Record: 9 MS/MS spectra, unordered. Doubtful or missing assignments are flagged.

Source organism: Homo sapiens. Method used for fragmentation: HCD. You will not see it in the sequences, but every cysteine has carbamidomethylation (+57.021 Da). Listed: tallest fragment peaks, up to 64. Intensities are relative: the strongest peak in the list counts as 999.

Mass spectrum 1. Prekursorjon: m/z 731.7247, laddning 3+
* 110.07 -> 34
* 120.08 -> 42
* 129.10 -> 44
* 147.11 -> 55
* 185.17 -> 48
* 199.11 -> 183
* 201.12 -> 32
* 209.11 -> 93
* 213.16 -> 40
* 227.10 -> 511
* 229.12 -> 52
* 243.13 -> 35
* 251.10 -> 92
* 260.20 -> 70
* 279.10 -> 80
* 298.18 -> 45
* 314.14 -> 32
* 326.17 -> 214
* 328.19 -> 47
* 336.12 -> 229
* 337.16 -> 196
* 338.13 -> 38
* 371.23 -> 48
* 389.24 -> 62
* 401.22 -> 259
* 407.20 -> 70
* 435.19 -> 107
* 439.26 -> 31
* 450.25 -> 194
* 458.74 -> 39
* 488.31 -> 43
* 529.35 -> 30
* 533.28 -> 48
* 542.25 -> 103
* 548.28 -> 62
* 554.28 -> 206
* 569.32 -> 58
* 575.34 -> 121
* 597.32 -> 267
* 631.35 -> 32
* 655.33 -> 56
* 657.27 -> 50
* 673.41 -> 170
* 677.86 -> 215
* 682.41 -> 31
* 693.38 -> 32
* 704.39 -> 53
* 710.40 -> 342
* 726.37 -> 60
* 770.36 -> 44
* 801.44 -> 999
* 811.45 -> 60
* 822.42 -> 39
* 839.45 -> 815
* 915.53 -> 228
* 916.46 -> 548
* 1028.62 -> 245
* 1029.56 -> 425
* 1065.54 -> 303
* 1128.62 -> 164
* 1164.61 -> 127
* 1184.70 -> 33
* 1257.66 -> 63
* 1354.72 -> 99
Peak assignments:
m/z 110.07: imm(H)
m/z 120.08: imm(F)
m/z 129.10: y1-H2O
m/z 147.11: y1
m/z 185.17: internal VL-CO
m/z 199.11: internal EP-CO
m/z 201.12: internal EV-CO
m/z 209.11: b2
m/z 213.16: internal VL
m/z 227.10: internal EP
m/z 229.12: internal EV
m/z 243.13: internal LE
m/z 260.20: y2
m/z 314.14: internal PES
m/z 326.17: internal PEV
m/z 328.19: internal VLD
m/z 337.16: b3
m/z 371.23: y3-H2O
m/z 389.24: y3
m/z 401.22: y7++
m/z 439.26: internal PEVL
m/z 450.25: b4
m/z 458.74: y8++
m/z 488.31: y4
m/z 533.28: b9++
m/z 542.25: internal PESVE
m/z 554.28: internal PEVLD
m/z 569.32: a5
m/z 575.34: y5
m/z 597.32: b5
m/z 655.33: internal PESVEL
m/z 677.86: y12++
m/z 682.41: a6
m/z 693.38: b6-NH3
m/z 704.39: y6
m/z 710.40: b6
m/z 801.44: y7
m/z 811.45: a7
m/z 822.42: b7-NH3
m/z 839.45: b7
m/z 916.46: y8
m/z 1029.56: y9
m/z 1065.54: b9
m/z 1128.62: y10
m/z 1164.61: b10
m/z 1257.66: y11
m/z 1354.72: y12
Match: AHQLFLEPEVLDPESVELK, probability 0.99
Modifications: none | Elemental formula: C100H157N23O32 | Calculated mass: 2192.1365 Da | Mass error: +7.2 ppm | Neutral mass: 2192.152 Da | Order not fixed by the main ion series: A1-H2

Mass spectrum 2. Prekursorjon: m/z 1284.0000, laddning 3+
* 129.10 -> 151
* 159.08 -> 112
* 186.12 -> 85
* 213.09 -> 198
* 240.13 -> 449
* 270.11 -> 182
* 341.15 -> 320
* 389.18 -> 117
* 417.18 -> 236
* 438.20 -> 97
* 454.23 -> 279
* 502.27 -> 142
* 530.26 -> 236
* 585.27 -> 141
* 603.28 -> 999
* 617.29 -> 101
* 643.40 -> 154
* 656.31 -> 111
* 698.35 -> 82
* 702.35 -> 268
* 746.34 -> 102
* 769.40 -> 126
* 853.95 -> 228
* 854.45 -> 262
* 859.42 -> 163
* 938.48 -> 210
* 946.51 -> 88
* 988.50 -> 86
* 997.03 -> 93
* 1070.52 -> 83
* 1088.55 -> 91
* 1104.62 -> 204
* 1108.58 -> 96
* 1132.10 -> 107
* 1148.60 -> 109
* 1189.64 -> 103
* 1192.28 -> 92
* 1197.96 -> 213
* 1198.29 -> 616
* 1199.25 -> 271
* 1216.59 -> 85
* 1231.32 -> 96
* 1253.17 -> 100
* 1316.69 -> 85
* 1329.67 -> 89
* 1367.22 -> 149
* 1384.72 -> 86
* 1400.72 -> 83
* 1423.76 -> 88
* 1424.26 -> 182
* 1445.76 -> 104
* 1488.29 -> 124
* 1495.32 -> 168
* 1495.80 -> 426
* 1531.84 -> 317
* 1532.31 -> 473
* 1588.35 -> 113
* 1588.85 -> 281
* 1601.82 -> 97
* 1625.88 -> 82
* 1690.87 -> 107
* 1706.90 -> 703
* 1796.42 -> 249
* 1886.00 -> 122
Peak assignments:
m/z 159.08: b2
m/z 240.13: b3-H2O
m/z 270.11: internal PDG
m/z 341.15: internal PDQ
m/z 389.18: internal PQY
m/z 417.18: internal PDGF
m/z 454.23: internal PDQL
m/z 502.27: internal PQYI
m/z 530.26: internal PDGFL
m/z 585.27: y5-H2O
m/z 603.28: y5
m/z 617.29: internal PDGFLS
m/z 656.31: b7-H2O
m/z 702.35: y6
m/z 853.95: y15++
m/z 854.45: y15++ iso1
m/z 938.48: y8
m/z 946.51: y17++
m/z 997.03: y18++
m/z 1108.58: y10
m/z 1132.10: y21++
m/z 1197.96: y33+++
m/z 1198.29: y33+++ iso1
m/z 1316.69: y24++
m/z 1367.22: y25++
m/z 1384.72: y12
m/z 1423.76: y26++
m/z 1424.26: y26++ iso1
m/z 1488.29: y27++
m/z 1588.35: y29++
m/z 1588.85: y29++ iso1
m/z 1706.90: y15
m/z 1796.42: y33++
Match: ASVPDGFLSELTQQLAQATGKPPQYIAVHVVPDQLM as its M+1 isotope, probability 0.80; ASVPDGFLSELTQQ(+0.98)LAQATGKPPQYIAVHVVPDQLM, probability 0.05; other, probability 0.15
Either deamidation, or the instrument picked a heavier isotope.
Neutral mass: 3848.978 Da (M+1 peak)

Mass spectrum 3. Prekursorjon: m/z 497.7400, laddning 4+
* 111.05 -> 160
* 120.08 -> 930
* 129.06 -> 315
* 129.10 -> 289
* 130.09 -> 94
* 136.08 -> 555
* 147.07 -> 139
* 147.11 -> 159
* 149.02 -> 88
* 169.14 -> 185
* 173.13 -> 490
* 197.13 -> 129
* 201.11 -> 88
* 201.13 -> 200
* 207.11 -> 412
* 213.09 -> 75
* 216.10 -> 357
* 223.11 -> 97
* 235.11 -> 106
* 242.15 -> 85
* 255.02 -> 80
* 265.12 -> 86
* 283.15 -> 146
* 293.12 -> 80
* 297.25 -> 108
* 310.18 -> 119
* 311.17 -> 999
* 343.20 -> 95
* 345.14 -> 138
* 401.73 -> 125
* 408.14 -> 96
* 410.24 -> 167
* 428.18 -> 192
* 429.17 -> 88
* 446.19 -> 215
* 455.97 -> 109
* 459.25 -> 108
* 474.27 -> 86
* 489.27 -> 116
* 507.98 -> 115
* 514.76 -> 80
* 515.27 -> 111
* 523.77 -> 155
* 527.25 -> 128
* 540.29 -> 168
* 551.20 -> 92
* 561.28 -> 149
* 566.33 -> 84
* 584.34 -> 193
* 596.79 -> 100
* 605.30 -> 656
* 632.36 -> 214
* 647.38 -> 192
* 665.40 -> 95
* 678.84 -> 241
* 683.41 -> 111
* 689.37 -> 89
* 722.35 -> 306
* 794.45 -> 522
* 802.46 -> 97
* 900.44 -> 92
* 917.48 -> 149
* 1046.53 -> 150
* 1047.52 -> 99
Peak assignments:
m/z 120.08: imm(F)
m/z 129.10: y1-H2O
m/z 130.09: y1-NH3
m/z 136.08: imm(Y)
m/z 147.11: y1
m/z 173.13: internal TV-CO
m/z 201.13: internal TV
m/z 207.11: internal SF-CO
m/z 216.10: b2
m/z 235.11: internal SF
m/z 265.12: internal YE-CO
m/z 293.12: internal YE
m/z 310.18: y2
m/z 345.14: b3
m/z 401.73: y6++
m/z 408.14: internal YED
m/z 428.18: b4-H2O
m/z 429.17: b4-NH3
m/z 446.19: b4
m/z 459.25: y7++
m/z 514.76: y8-H2O++
m/z 523.77: y8++
m/z 527.25: b5-H2O
m/z 561.28: y4
m/z 596.79: y9-NH3++
m/z 605.30: y9++
m/z 678.84: y10++
m/z 689.37: y5
m/z 722.35: y11++
m/z 802.46: y6
m/z 917.48: y7
m/z 1046.53: y8
Match: SQETVSFYEDLKNHYK, probability 0.90
Modifications: none | Elemental formula: C89H130N22O30 | Calculated mass: 1986.9323 Da | Mass error: -0.7 ppm | Neutral mass: 1986.931 Da | Order not fixed by the main ion series: S1-Q2, N13-H14

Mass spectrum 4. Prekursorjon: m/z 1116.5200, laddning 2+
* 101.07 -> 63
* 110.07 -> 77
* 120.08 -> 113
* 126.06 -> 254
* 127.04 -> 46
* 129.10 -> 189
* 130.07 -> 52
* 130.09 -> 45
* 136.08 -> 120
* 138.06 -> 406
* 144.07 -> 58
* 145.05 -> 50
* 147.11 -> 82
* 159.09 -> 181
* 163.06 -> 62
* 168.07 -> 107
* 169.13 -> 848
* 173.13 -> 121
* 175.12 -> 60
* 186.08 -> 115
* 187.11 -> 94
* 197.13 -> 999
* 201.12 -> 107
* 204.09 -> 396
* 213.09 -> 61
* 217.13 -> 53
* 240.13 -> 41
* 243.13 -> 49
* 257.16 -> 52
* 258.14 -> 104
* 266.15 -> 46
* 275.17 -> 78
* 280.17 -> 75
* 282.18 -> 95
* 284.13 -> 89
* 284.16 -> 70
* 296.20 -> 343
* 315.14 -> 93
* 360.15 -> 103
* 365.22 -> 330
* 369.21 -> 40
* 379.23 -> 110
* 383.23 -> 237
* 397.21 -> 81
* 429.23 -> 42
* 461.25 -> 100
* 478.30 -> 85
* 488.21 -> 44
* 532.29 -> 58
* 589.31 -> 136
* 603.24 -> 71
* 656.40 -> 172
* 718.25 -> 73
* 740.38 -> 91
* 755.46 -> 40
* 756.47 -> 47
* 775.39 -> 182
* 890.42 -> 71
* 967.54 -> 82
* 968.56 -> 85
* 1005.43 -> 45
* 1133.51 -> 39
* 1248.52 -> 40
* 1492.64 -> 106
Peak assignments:
m/z 101.07: imm(Q)
m/z 120.08: imm(F)
m/z 129.10: y1-H2O
m/z 130.09: y1-NH3
m/z 147.11: y1
m/z 159.09: imm(W)
m/z 169.13: a2
m/z 173.13: internal SI-CO
m/z 187.11: internal VS
m/z 197.13: b2
m/z 201.12: internal SI
m/z 213.09: internal DP
m/z 243.13: internal IE
m/z 257.16: y2-H2O
m/z 258.14: y2-NH3
m/z 275.17: y2
m/z 296.20: b3
m/z 315.14: internal WQ
m/z 360.15: internal DPF
m/z 365.22: b4-H2O
m/z 383.23: b4
m/z 429.23: internal VSIE
m/z 461.25: y3
m/z 478.30: b5-H2O
m/z 488.21: internal PFDQ
m/z 532.29: y4
m/z 589.31: y5
m/z 603.24: internal PFDQD
m/z 740.38: b7
m/z 775.39: y6
m/z 890.42: y7
m/z 1005.43: y8
m/z 1133.51: y9
m/z 1248.52: y10
m/z 1492.64: y12
Match: PVVSIEDPFDQDDWGAWQK, probability 0.99
Modifications: none | Elemental formula: C102H142N24O33 | Calculated mass: 2231.0171 Da | Mass error: +3.7 ppm | Neutral mass: 2231.025 Da | Order not fixed by the main ion series: P1-V2, I5-D7, P8-F9

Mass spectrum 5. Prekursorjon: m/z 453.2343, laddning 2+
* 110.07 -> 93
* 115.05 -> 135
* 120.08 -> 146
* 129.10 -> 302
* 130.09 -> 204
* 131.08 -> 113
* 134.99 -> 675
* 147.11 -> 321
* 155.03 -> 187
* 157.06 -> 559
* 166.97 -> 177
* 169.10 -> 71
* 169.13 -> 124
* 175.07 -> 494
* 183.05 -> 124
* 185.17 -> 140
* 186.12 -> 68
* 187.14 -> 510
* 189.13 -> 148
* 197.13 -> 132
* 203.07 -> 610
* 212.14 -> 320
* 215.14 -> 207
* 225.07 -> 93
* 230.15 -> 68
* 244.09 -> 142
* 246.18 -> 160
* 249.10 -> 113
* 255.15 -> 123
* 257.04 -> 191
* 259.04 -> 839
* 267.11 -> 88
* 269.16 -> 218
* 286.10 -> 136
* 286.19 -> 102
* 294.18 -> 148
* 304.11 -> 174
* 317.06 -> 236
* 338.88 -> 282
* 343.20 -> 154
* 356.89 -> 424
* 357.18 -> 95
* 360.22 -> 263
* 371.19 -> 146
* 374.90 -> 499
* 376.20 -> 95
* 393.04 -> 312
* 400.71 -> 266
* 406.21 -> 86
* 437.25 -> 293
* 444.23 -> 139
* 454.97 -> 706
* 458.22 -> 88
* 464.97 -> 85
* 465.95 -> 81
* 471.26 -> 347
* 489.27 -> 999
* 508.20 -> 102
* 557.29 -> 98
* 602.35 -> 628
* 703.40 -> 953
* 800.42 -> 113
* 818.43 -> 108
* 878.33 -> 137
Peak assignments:
m/z 129.10: y1-H2O
m/z 130.09: y1-NH3
m/z 147.11: y1
m/z 175.07: a2
m/z 203.07: b2
m/z 246.18: y2
m/z 286.10: b3-H2O
m/z 304.11: b3
m/z 343.20: y3-NH3
m/z 357.18: internal IEN
m/z 360.22: y3
m/z 400.71: y7-H2O++
m/z 444.23: p-H2O++
m/z 458.22: internal TIEN
m/z 471.26: y4-H2O
m/z 489.27: y4
m/z 602.35: y5
m/z 703.40: y6
m/z 800.42: y7-H2O
m/z 818.43: y7
Match: SDTIENVK, probability 0.99
Modifications: none | Elemental formula: C37H64N10O16 | Calculated mass: 904.4502 Da | Mass error: +4.3 ppm | Neutral mass: 904.454 Da | Order not fixed by the main ion series: none

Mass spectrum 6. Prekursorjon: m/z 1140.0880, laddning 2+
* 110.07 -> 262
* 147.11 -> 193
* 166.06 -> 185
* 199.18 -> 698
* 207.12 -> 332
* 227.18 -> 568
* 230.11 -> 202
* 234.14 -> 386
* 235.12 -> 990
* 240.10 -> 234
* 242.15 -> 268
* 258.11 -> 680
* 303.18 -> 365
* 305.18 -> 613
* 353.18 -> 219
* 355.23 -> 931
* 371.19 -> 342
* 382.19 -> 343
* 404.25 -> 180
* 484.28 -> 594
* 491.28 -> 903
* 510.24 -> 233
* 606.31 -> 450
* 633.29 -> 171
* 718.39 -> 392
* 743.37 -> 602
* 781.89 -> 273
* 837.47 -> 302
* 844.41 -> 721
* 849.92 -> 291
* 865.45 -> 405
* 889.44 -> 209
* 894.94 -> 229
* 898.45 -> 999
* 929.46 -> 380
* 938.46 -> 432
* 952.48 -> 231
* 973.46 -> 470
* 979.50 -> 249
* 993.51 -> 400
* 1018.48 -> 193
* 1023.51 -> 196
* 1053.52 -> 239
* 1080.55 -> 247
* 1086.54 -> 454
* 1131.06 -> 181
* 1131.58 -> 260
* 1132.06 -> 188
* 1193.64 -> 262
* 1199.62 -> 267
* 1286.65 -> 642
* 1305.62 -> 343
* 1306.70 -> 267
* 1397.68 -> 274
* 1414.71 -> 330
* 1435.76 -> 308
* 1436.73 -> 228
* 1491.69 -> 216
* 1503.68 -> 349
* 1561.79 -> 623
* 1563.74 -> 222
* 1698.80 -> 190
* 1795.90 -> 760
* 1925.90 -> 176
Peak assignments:
m/z 110.07: imm(H)
m/z 147.11: y1
m/z 199.18: a2
m/z 207.12: internal PH-CO
m/z 227.18: b2
m/z 230.11: internal QE-CO
m/z 234.14: y2
m/z 235.12: internal PH
m/z 240.10: internal QE-H2O
m/z 242.15: internal LQ
m/z 258.11: internal QE
m/z 305.18: y3
m/z 353.18: internal LQE-H2O
m/z 355.23: b3
m/z 371.19: internal LQE
m/z 382.19: internal PHF
m/z 404.25: y4
m/z 484.28: b4
m/z 491.28: y5
m/z 510.24: internal PHFQ
m/z 606.31: y6
m/z 718.39: b6
m/z 743.37: y7
m/z 844.41: y8
m/z 849.92: y15++
m/z 865.45: b7
m/z 889.44: y16-H2O++
m/z 894.94: b15++
m/z 898.45: y16++
m/z 929.46: b16-H2O++
m/z 938.46: b16++
m/z 973.46: y9
m/z 993.51: b8
m/z 1023.51: b18++
m/z 1080.55: b9
m/z 1086.54: y10
m/z 1131.58: p-NH3++
m/z 1193.64: b10
m/z 1199.62: y11
m/z 1286.65: y12
m/z 1397.68: y13-NH3
m/z 1414.71: y13
m/z 1435.76: b12
m/z 1561.79: y14
m/z 1795.90: y16
Match: ILQEPHFQSLLETHDSVASK, probability 0.99
Modifications: none | Elemental formula: C101H159N27O33 | Calculated mass: 2278.1594 Da | Mass error: +0.9 ppm | Neutral mass: 2278.161 Da | Order not fixed by the main ion series: none

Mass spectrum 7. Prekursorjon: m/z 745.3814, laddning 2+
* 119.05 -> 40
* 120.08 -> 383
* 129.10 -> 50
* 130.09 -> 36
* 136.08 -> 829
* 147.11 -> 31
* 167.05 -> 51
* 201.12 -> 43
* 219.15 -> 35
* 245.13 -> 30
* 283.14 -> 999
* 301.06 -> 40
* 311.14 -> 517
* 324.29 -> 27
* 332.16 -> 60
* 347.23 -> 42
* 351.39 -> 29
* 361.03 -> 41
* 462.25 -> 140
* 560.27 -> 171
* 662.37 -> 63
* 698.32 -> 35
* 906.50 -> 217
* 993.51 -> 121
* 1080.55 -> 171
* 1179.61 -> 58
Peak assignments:
m/z 120.08: imm(F)
m/z 129.10: y1-H2O
m/z 130.09: y1-NH3
m/z 136.08: imm(Y)
m/z 147.11: y1
m/z 201.12: internal SL
m/z 245.13: internal PF
m/z 283.14: a2
m/z 311.14: b2
m/z 332.16: internal SPF
m/z 347.23: y3
m/z 462.25: y4
m/z 560.27: internal PFSLD
m/z 662.37: y6
m/z 906.50: y8
m/z 993.51: y9
m/z 1080.55: y10
m/z 1179.61: y11
Match: YFVSSPFSLDLSK, probability 0.99
Modifications: none | Elemental formula: C71H104N14O21 | Calculated mass: 1488.7500 Da | Mass error: -1.2 ppm | Neutral mass: 1488.748 Da | Order not fixed by the main ion series: Y1-F2, P6-F7, S8-L9, L11-S12

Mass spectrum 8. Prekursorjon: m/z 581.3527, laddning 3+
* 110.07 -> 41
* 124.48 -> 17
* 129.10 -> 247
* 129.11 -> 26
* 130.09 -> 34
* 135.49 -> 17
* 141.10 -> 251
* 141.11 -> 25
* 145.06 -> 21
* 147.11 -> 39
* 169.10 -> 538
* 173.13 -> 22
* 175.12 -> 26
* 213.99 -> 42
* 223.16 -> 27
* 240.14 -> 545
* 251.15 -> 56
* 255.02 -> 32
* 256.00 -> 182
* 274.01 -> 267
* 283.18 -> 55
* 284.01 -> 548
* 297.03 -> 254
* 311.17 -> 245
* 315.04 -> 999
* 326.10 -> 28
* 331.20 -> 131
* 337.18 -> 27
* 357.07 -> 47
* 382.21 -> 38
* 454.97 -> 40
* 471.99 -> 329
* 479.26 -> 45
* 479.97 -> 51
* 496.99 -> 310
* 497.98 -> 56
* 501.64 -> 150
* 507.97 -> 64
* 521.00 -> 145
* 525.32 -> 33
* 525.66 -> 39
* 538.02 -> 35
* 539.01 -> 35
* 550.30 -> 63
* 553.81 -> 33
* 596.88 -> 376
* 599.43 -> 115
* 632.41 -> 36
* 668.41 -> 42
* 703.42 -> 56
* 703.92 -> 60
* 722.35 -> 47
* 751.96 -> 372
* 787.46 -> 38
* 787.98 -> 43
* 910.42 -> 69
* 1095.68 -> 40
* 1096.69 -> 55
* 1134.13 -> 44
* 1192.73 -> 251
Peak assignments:
m/z 129.10: y1-H2O
m/z 130.09: y1-NH3
m/z 141.10: a2
m/z 147.11: y1
m/z 169.10: b2
m/z 240.14: b3
m/z 311.17: internal AAPA
m/z 337.18: b4
m/z 479.26: b6
m/z 501.64: y15+++
m/z 525.32: y16+++
m/z 525.66: y16+++ iso1
m/z 550.30: b7
m/z 596.88: y11++
m/z 599.43: y5
m/z 632.41: y12++
m/z 703.42: y14++
m/z 703.92: y14++ iso1
m/z 751.96: y15++
m/z 787.46: y16++
m/z 1095.68: y10
m/z 1096.69: y10 iso1
m/z 1192.73: y11
Match: PAAPAAAPPAEKAPVKKK, probability 0.90
Modifications: none | Elemental formula: C80H136N22O21 | Calculated mass: 1741.0250 Da | Mass error: +6.4 ppm | Neutral mass: 1741.036 Da | Order not fixed by the main ion series: P1-A2, P9-A13, P14-K17

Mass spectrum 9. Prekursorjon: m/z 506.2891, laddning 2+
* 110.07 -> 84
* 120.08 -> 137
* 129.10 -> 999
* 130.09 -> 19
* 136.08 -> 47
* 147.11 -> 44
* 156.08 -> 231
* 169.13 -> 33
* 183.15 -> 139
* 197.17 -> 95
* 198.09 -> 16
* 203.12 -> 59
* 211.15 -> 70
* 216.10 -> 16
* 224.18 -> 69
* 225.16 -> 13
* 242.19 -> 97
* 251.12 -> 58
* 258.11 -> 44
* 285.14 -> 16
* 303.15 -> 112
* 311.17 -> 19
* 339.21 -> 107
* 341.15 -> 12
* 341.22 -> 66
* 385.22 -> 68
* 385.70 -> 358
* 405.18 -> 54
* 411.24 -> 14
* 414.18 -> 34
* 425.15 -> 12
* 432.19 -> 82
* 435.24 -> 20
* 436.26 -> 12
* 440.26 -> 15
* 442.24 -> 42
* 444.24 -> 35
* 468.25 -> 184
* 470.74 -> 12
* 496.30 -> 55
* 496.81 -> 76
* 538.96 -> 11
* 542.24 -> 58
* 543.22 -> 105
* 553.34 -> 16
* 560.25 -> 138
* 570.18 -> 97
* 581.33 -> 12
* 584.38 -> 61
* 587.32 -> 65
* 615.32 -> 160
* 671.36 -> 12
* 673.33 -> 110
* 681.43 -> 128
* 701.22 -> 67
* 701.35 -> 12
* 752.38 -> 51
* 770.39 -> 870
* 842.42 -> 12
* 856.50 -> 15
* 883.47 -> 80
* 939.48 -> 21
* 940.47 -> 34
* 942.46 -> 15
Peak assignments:
m/z 110.07: imm(H)
m/z 120.08: imm(F)
m/z 156.08: y1
m/z 183.15: internal LP-CO
m/z 211.15: internal LP
m/z 224.18: b2-H2O
m/z 225.16: b2-NH3
m/z 242.19: b2
m/z 258.11: internal QE
m/z 285.14: y2-H2O
m/z 303.15: y2
m/z 339.21: internal PIQ
m/z 385.70: y6++
m/z 405.18: internal QEF
m/z 414.18: y3-H2O
m/z 432.19: y3
m/z 442.24: y7++
m/z 468.25: internal PIQE
m/z 542.24: y4-H2O
m/z 543.22: y4-NH3
m/z 560.25: y4
m/z 615.32: internal PIQEF
m/z 673.33: y5
m/z 752.38: y6-H2O
m/z 770.39: y6
m/z 856.50: b7
m/z 883.47: y7
Match: KLPIQEFH, probability 0.99
Modifications: none | Elemental formula: C48H74N12O12 | Calculated mass: 1010.5549 Da | Mass error: +8.6 ppm | Neutral mass: 1010.564 Da | Order not fixed by the main ion series: none